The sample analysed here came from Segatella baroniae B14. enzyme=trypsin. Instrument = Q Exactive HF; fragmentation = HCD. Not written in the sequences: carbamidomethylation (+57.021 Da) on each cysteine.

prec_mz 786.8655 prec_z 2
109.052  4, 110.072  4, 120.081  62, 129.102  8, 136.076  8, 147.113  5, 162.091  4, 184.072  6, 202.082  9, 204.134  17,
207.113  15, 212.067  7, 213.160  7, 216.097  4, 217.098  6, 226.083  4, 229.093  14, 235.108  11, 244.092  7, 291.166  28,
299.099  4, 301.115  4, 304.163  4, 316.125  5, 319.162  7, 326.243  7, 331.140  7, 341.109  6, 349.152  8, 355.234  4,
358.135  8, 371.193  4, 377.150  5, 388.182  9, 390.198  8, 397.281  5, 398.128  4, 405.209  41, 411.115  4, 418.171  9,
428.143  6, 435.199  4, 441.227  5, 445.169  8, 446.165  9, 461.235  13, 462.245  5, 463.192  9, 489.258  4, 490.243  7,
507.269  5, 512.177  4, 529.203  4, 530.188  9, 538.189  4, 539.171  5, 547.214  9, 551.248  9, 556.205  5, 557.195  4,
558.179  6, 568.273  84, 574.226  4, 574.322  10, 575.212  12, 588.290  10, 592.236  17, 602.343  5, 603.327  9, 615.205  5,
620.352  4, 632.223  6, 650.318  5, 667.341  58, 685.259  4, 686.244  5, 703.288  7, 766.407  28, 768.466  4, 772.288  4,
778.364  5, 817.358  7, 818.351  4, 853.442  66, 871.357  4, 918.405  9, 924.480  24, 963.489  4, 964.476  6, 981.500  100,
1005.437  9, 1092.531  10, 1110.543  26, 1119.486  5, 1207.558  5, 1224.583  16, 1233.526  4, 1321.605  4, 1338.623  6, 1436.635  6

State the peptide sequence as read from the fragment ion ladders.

The neutral mass is 1571.716 Da for the 2+ precursor at m/z 786.8655.

Starting from water plus a proton (19.018), the y series reads from the C-terminus:
y1 147.113: +128.095 = K
y2 204.134: +57.021 = G
y3 291.166: +87.032 = S
y4 405.209: +114.043 = N
y5 568.273: +163.064 = Y
y6 667.341: +99.068 = V
y7 766.407: +99.066 = V
y8 853.442: +87.035 = S
y9 924.480: +71.038 = A
y10 981.500: +57.020 = G
y11 1110.543: +129.043 = E
y12 1224.583: +114.040 = N
y13 1338.623: +114.040 = N
MH+ exceeds the last y ion by 234.10, corresponding to maybe A + Y, or F + S, or H + P; order not shown

In the b series, reading runs from the N-terminus and begins at a proton (1.007):
b2 235.108: +234.101 = maybe A + Y, or F + S, or H + P; order not shown
b3 349.152: +114.044 = N
b4 463.192: +114.040 = N
b5 592.236: +129.044 = E

That gives [234.101]NNEGASVVYNSGK; these steps do not settle the rest.

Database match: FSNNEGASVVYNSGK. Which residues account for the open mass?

234.101: FS, 234.100 by calculation
The peptide's calculated mass is 1571.722 Da.

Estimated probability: 99%
Labelled peaks:
* 120.081 = immonium F
* 129.102 = y1-H2O
* 136.076 = immonium Y
* 147.113 = y1
* 184.072 = SN-H2O internal
* 202.082 = SN internal
* 204.134 = y2
* 207.113 = a2
* 216.097 = GAS internal
* 217.098 = b2-H2O
* 226.083 = NE-H2O internal
* 229.093 = NN internal
* 235.108 = b2
* 244.092 = NE internal
* 291.166 = y3
* 301.115 = NEG internal
* 316.125 = SNN internal
* 331.140 = b3-H2O
* 349.152 = b3
* 358.135 = NNE internal
* 388.182 = y4-NH3
* 405.209 = y4
* 435.199 = a4
* 445.169 = SNNE internal
* 446.165 = b4-NH3
* 463.192 = b4
* 551.248 = y5-NH3
* 568.273 = y5
* 574.226 = b5-H2O
* 575.212 = b5-NH3
* 592.236 = b5
* 650.318 = y6-NH3
* 667.341 = y6
* 766.407 = y7
* 853.442 = y8
* 924.480 = y9
* 963.489 = y10-H2O
* 964.476 = y10-NH3
* 981.500 = y10
* 1092.531 = y11-H2O
* 1110.543 = y11
* 1207.558 = y12-NH3
* 1224.583 = y12
* 1321.605 = y13-NH3
* 1338.623 = y13
Probably co-isolated: QGAHIIYQDTNNSTNDFHER (3+, m/z 787.36): y2 304.163, b5 507.269, y4 588.290, b6 620.352, y6 817.358, y7 918.405, y8 1005.437, y9 1119.486, y10 1233.526